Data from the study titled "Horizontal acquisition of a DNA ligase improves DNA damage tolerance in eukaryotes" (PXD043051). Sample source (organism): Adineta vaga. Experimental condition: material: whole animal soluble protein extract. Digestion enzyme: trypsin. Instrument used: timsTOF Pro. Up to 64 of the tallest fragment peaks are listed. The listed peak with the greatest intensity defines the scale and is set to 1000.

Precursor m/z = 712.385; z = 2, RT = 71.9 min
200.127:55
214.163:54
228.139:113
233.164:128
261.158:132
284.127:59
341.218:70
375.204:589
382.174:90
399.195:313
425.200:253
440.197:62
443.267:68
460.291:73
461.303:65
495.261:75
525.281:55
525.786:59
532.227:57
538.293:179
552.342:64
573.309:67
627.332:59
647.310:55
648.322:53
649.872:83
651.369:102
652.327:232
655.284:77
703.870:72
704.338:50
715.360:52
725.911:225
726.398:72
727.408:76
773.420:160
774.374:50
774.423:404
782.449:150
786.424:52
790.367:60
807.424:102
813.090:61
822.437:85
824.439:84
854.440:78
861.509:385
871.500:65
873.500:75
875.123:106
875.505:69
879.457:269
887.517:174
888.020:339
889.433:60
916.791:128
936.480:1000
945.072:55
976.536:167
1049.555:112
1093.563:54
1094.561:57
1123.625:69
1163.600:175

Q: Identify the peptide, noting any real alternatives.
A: {"FLNIGGGLNIDYK": "secure, 99%"}

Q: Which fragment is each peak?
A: y3+ (425.200), y4+ (538.293), y5+ (652.327), y7+ (822.437), y8+ (879.457), y9+ (936.480), y10+ (1049.555), y10++ (525.281), y11+ (1163.600), b2+ (261.158), b3+ (375.204), y11-H2O++ (573.309), a2+ (233.164), precursor-NH3++ (703.870), int. LNI (341.218), y10++ iso1 (525.786)

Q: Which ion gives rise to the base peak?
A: m/z 936.480 = y9+; the last 9 residues (GGGLNIDYK), charge 1+.